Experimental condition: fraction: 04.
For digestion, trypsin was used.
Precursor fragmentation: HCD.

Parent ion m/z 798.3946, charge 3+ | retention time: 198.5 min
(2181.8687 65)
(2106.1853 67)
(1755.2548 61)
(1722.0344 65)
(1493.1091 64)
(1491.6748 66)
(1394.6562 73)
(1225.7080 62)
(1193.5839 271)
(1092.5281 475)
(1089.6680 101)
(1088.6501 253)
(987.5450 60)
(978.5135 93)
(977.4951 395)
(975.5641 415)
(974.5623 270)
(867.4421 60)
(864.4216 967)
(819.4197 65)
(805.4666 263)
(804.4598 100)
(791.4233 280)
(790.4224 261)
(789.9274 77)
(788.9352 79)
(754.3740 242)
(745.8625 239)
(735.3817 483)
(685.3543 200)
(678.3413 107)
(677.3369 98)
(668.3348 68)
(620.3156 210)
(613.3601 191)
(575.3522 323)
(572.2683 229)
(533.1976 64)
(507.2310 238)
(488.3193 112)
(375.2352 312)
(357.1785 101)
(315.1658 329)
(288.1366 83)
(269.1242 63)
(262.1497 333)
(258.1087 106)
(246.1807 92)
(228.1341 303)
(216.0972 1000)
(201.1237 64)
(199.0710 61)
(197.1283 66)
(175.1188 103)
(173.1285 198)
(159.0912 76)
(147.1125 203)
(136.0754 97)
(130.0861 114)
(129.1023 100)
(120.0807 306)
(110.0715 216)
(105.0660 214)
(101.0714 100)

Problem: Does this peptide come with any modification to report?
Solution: Yes. Modification(s): carbamidomethylation on C16.

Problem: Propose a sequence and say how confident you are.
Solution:
- SQVQELSINSNTDIEC(cam)SILSR (99%)

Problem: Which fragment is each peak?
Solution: 101.0714 Imm-Q, 173.1285 int. LS-CO, 175.1188 y1+, 199.0710 b2-NH3+, 201.1237 int. LS, 216.0972 b2+, 228.1341 int. QV, 258.1087 int. QE, 262.1497 y2+, 315.1658 b3+, 357.1785 int. VQE, 375.2352 y3+, 488.3193 y4+, 572.2683 b5+, 575.3522 y5+, 685.3543 b6+, 735.3817 y6+, 754.3740 b7-H2O+, 864.4216 y7+, 977.4951 y8+, 1092.5281 y9+, 1193.5839 y10+, 1394.6562 y12+, 1491.6748 y13-NH3+